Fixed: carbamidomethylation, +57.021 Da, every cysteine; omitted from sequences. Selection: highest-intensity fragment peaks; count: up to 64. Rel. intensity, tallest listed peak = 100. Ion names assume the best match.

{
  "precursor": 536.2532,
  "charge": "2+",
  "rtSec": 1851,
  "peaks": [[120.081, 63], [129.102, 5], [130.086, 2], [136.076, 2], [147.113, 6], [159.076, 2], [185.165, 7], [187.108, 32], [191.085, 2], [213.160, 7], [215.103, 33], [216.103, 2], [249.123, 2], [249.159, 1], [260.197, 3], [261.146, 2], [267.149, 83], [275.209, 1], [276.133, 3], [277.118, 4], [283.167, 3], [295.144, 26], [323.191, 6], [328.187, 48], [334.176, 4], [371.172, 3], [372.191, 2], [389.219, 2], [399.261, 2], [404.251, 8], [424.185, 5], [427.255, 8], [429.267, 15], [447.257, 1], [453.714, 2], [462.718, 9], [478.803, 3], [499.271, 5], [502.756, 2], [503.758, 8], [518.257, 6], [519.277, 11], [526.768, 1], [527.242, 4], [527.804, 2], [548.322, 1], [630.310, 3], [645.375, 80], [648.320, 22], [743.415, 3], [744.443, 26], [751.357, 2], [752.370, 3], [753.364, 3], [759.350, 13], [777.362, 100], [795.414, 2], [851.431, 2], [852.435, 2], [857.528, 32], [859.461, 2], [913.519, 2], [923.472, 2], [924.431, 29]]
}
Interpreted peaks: 147.113 y1, 260.197 y2, 404.251 y4, 519.277 y5, 648.320 y6, 777.362 y7, 924.431 y8, 462.718 y8(2+), 295.144 b2, 424.185 b3, 129.102 y1-H2O, 130.086 y1-NH3, 630.310 y6-H2O, 759.350 y7-H2O, 453.714 y8-H2O(2+), 267.149 a2, 249.123 internal FE-CO, 277.118 internal FE, 120.081 immonium F
Peptide: FFEEDGSLK 0.99
Modified residues: none
Calculated monoisotopic mass: 1070.4920 Da
Mass error: -0.2 ppm

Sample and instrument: The sample: run type: standard. The technique used to fragment the peptides was HCD. These are synthetic peptides, not a digest.